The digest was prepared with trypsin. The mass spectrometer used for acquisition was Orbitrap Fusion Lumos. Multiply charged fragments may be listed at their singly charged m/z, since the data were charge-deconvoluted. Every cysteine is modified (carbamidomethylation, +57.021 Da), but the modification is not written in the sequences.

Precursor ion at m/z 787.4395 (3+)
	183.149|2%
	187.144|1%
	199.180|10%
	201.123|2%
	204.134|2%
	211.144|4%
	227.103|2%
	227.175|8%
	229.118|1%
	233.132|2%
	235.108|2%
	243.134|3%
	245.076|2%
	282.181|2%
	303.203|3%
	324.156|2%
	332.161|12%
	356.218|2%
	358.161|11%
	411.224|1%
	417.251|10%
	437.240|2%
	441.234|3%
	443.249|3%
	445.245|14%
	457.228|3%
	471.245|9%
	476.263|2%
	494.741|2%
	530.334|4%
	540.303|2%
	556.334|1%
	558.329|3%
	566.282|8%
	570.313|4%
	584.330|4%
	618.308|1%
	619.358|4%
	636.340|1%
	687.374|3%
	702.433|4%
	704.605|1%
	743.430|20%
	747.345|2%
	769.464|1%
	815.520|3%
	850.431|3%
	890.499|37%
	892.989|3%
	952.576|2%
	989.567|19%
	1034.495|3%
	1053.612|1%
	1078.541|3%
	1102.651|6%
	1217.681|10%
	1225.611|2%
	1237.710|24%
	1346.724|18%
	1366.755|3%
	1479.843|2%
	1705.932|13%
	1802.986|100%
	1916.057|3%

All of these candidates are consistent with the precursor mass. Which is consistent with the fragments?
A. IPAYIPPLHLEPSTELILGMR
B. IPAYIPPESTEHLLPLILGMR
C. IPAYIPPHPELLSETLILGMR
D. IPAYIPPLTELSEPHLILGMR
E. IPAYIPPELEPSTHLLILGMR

Candidate E: IPAYIPPELEPSTHLLILGMR.

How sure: 99%
Assigned peaks:
mz,ion
183.15,a2
199.18,int LL-CO
211.14,b2
227.10,int PE
227.18,int LL
235.11,int AY
243.13,int EL
282.18,b3
324.16,int PPE
332.16,int PAY
417.25,a4
437.24,int IPPE
445.25,b4
476.26,y4
530.33,a5
558.33,b5
566.28,int PPELE
619.36,y11²⁺
702.43,y6
815.52,y7
892.99,y16-H2O²⁺
952.58,y8
1237.71,y11
1366.76,y12
1479.84,y13
1705.93,y15
1802.99,y16
1916.06,y17